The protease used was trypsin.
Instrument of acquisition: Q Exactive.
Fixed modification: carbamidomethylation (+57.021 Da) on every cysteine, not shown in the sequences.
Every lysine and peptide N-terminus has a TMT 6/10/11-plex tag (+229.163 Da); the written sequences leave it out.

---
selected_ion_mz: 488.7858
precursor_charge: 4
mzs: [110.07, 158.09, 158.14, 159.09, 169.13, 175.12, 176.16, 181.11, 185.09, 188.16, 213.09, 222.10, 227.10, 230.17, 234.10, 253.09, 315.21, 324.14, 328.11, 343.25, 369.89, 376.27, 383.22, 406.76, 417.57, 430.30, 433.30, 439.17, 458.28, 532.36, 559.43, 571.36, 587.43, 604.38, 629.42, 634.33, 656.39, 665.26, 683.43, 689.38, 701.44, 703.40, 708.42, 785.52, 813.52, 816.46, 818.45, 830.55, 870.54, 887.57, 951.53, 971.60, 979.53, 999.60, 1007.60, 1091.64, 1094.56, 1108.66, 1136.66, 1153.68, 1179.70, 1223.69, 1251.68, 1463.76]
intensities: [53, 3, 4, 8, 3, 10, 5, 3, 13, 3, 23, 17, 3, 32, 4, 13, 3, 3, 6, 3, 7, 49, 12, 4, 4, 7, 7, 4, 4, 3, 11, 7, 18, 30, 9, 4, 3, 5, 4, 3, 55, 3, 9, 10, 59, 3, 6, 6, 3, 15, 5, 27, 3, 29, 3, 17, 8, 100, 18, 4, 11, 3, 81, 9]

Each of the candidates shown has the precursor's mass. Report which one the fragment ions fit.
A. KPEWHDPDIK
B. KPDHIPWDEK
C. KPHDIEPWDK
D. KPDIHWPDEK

KPEWHDPDIK, candidate A. Count of matched b and y ions: 10 for A, 2 for B, 2 for C and 2 for D.

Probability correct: 99%
Peak labels: y1 at 376.27 | y3 at 604.38 | y4 at 701.44 | y5 at 816.46 | b1 at 587.43 | b3 at 813.52 | b4 at 999.60 | b5 at 1136.66 | b6 at 1251.68 | b8 at 1463.76 | y4-H2O at 683.43 | a1 at 559.43 | a3 at 785.52 | a4 at 971.60 | a5 at 1108.66 | a6 at 1223.69 | int DP-CO at 185.09 | int DP at 213.09 | int PE at 227.10 | int HD at 253.09 | int WH at 324.14 | int DPD at 328.11 | int WHD at 439.17 | int PEWHD at 665.26 | immonium H at 110.07 | immonium W at 159.09 | whole tag at 230.17